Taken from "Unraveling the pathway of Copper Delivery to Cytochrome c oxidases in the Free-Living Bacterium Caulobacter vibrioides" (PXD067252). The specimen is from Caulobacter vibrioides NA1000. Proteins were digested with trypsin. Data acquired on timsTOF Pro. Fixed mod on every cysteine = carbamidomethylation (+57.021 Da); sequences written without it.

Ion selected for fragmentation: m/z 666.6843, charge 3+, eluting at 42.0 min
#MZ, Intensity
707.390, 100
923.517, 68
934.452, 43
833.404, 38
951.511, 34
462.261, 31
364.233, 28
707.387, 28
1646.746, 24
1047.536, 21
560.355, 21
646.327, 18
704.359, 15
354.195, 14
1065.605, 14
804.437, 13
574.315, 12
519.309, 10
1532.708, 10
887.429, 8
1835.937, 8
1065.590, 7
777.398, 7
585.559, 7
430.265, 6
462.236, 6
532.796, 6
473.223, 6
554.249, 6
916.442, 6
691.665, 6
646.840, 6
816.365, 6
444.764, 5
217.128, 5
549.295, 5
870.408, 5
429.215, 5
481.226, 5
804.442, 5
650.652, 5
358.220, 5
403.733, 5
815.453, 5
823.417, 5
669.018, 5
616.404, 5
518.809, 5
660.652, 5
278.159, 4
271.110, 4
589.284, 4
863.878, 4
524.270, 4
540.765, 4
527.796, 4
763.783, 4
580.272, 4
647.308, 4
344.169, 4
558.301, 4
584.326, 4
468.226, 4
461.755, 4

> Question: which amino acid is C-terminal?
It is lysine (K).

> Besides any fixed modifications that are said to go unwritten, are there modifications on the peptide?
Yes. Modification entry: oxidation on M6.

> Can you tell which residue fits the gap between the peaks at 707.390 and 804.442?
Taking the difference yields 97.052, in agreement with proline (P), residue mass 97.053.

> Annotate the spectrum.
344.17 = y5-NH3++ | 354.20 = b6++ | 364.23 = b3 | 429.22 = internal ELW | 462.24 = y3 | 473.22 = internal ITEE | 524.27 = y8++ | 532.80 = b9++ | 560.36 = b5 | 574.32 = b10-H2O++ | 589.28 = y9-NH3++ | 646.33 = y10++ | 704.36 = y5 | 707.39 = b6 | 804.44 = b7 | 833.40 = y6 | 916.44 = y7-H2O | 923.52 = a8 | 934.45 = y7 | 951.51 = b8 | 1047.54 = y8

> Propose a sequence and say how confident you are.
LLHPVM[Oxidation]PFITEELWEK
Confidence: very strong, 99%

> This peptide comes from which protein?
Valine--tRNA ligase (valS, Q9A8N3), residues 705 to 720.

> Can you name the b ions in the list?
b3, b5, b6, b7, b8 and b9.

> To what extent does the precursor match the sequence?
The error is -1.1 ppm, given a calculated m/z of 666.6850.